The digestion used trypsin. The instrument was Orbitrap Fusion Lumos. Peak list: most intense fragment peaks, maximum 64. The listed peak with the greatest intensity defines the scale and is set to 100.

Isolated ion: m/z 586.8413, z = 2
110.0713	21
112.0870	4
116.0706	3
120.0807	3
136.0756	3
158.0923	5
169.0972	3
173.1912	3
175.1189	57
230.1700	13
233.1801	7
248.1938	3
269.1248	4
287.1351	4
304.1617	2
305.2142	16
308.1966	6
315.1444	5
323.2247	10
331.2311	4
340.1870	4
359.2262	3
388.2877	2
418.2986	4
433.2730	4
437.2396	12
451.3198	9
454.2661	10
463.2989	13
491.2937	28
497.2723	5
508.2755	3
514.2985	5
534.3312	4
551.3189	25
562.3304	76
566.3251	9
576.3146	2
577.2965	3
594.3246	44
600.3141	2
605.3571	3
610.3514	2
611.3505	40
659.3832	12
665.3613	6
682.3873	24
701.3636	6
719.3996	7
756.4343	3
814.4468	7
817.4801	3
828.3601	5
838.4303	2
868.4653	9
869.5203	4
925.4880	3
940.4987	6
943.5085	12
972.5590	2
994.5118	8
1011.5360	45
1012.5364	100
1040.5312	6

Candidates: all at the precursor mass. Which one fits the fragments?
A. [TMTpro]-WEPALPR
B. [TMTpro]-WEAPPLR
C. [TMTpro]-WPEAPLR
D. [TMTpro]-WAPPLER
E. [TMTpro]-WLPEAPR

The answer is D.

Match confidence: 0.99
Peak assignments: 562.3304 b2, 175.1189 y1, 594.3246 y5-NH3, 611.3505 y5, 491.2937 b1, 682.3873 y6, 305.2142 tag ion, 463.2989 a1, 437.2396 internal-PPLE, 659.3832 b3, 308.1966 internal-PPL, 665.3613 y6-NH3, 158.0923 y1-NH3, 497.2723 y4-NH3, 514.2985 y4, 534.3312 a2, 869.5203 b5, 340.1870 internal-PLE, 287.1351 y2-NH3, 112.0870 Imm-R-NH3, 169.0972 internal-AP, 756.4343 b4, 304.1617 y2